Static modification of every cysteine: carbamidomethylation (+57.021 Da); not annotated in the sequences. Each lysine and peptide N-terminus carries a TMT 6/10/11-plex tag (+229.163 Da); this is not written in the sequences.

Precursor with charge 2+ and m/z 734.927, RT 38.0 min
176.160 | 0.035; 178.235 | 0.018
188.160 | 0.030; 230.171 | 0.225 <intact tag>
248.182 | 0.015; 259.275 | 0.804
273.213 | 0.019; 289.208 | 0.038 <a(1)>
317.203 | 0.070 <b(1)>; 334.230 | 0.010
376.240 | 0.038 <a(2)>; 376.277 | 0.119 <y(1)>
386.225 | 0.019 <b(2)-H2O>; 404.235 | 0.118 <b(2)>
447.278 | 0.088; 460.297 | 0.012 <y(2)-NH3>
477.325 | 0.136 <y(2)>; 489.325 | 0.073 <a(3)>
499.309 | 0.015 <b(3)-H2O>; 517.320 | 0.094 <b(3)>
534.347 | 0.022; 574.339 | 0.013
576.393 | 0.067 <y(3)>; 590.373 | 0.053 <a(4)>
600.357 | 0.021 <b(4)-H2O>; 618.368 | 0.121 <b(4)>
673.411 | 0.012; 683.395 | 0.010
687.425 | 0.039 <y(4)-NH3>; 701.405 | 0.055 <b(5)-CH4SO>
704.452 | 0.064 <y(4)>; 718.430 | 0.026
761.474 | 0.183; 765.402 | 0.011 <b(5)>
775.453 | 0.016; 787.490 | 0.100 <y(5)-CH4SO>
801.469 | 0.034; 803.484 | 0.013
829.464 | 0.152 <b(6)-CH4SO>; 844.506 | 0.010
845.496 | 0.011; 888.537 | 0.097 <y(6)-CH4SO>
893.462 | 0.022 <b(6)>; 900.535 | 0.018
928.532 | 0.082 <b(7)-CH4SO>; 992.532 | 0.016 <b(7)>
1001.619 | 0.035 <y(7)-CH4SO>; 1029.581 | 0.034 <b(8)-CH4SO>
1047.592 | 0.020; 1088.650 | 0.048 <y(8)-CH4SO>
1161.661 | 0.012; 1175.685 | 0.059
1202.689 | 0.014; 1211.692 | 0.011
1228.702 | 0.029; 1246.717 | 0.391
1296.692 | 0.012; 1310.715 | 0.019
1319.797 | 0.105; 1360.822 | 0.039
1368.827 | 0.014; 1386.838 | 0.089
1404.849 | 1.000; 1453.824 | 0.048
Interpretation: SSLTM(ox)QVTK - 99%
Mods: oxidation on M5
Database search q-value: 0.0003
Protein: Putative aldehyde dehydrogenase DhaS (dhaS, O34660)
Residues: 2-10
Measured neutral mass: 1467.839 Da

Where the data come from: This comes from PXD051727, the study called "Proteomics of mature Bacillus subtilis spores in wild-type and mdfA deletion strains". Sample source (organism): Bacillus subtilis PY79. Sample details: strain: PY79; material: mature spores; extract: high pH reversed-phase peptide fraction; fraction: 5. Digestion was done with trypsin. These spectra were measured on Orbitrap Fusion.